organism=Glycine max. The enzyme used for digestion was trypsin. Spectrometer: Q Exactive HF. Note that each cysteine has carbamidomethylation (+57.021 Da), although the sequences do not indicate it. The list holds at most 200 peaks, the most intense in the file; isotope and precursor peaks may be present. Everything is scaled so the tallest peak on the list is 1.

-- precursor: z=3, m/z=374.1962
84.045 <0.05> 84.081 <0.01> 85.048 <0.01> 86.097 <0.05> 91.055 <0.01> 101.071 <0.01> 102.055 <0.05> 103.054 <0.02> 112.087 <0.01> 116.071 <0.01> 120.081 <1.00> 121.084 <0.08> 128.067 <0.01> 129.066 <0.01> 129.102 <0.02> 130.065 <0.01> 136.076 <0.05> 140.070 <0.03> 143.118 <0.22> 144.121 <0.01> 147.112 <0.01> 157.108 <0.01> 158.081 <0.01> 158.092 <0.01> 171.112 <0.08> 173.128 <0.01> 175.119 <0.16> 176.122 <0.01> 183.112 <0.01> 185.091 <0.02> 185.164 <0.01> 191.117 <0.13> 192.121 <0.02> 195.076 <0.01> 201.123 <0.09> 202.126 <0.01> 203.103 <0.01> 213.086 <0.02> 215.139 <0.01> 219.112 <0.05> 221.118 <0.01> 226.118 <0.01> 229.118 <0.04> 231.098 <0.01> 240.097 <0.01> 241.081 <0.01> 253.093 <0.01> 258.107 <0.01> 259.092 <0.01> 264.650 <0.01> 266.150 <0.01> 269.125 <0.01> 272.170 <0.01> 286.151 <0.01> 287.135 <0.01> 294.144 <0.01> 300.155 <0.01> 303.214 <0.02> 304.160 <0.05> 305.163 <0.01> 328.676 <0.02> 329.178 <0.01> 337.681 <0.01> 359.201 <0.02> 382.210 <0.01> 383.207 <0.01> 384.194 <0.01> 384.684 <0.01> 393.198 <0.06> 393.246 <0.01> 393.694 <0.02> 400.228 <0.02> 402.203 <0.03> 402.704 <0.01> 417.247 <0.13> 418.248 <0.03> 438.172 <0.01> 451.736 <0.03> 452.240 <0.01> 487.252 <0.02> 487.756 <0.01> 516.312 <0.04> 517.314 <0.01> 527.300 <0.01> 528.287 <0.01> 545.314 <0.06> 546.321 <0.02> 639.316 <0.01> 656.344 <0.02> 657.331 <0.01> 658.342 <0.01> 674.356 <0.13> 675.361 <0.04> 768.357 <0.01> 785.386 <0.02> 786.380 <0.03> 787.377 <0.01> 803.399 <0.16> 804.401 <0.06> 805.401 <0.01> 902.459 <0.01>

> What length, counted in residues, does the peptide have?
The peptide is 9 residues long.

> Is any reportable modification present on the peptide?
No, none to report.

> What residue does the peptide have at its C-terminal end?
R, that is, arginine.

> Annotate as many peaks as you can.
Imm-F 120.081, internal AV-CO 143.118, y(6) 803.399, y(1) 175.119, a(2) 191.117, y(5) 674.356, internal VE-CO 201.123, internal AV 171.112, Imm-F 13C 121.084, y(4) 545.314, y(6)-H2O++ 393.198, y(6) 13C 804.401, b(2) 219.112, Imm-E-H2O 84.045, Imm-E 102.055, internal VE 229.118, y(5) 13C 675.361, y(6)++ 402.203, y(7)++ 451.736, y(6)-NH3 786.380, y(2) 303.214, y(6)-H2O 785.386, y(6)-NH3++ 393.694, y(5)-H2O++ 328.676, y(8)++ 487.252, y(3)-NH3 400.228, y(4) 13C 546.321, y(5)-H2O 656.344, a(2) 13C 192.121, Imm-Q 101.071, y(5)++ 337.681, y(5)-NH3 657.331, y(4)-NH3 528.287, internal EE-CO 231.098, y(6)++ 13C 402.704, internal EE-H2O 241.081, y(7)++ 13C 452.240, Imm-K-NH3 84.081, internal AV-CO 13C 144.121, internal EE 259.092, y(5)-H2O++ 13C 329.178, Imm-R-NH3 112.087, y(1) 13C 176.122, y(6) 13C2 805.401, internal AVE 300.155, y(6)-NH3 13C 787.377, internal VE-CO 13C 202.126, y(1)-NH3 158.092, internal EQ 258.107, y(8)++ 13C 487.756, y(7) 902.459, y(4)-NH3++ 264.650, y(4)-H2O 527.300, y(1)-H2O 157.108, internal EQ-H2O 240.097, Imm-E-H2O 13C 85.048

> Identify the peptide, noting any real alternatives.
{"FAVEEQNKR": "very strong"}